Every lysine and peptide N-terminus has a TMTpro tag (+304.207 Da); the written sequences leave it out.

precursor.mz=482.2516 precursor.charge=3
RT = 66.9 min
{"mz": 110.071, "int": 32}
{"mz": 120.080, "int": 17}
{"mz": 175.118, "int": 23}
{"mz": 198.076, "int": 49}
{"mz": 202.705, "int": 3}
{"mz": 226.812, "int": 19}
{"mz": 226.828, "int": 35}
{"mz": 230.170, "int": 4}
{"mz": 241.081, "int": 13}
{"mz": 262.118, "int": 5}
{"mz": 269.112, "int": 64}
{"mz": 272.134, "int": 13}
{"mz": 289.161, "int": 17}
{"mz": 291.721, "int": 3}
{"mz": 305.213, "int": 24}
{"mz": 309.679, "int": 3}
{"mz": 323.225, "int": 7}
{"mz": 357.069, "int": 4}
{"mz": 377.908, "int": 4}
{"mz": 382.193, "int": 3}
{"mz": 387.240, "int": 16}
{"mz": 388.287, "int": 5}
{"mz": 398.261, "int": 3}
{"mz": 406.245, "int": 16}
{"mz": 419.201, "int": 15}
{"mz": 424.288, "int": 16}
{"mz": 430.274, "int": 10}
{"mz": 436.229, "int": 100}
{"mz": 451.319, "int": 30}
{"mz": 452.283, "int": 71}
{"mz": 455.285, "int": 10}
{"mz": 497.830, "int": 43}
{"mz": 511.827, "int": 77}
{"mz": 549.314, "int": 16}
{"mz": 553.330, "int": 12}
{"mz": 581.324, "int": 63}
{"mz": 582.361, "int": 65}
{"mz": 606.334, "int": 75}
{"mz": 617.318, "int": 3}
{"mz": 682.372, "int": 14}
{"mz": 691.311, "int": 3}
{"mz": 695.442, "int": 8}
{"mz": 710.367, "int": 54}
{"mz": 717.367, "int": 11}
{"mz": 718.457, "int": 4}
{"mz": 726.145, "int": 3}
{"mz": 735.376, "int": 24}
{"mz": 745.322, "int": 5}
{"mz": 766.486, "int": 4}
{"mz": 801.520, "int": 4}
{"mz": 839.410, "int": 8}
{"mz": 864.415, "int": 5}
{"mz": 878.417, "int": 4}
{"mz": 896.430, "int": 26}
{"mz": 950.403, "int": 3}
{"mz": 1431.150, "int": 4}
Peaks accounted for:
120.080,imm(F)
175.118,y1
262.118,internal-FN
272.134,y2-17
289.161,y2
305.213,tag ion
419.201,y3-17
424.288,a1
436.229,y3
452.283,b1
549.314,y4
553.330,a2
581.324,b2
606.334,y5
682.372,a3
710.367,b3
717.367,y6-18
735.376,y6
839.410,b4
864.415,y7
878.417,b5-18
896.430,b5
Peptide: FEEEGIFNR
Probability correct: 0.99
Monoisotopic mass: 1443.7319 Da; Precursor error: +0.8 ppm; Share of listed intensity explained: 52%; Cleavages seen: 8 of 8; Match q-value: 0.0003; Neutral mass: 1443.733 Da; Order not shown by the fragments: none

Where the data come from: Proteins were proteolysed with trypsin. Tandem mass spectra were obtained on Orbitrap Fusion Lumos.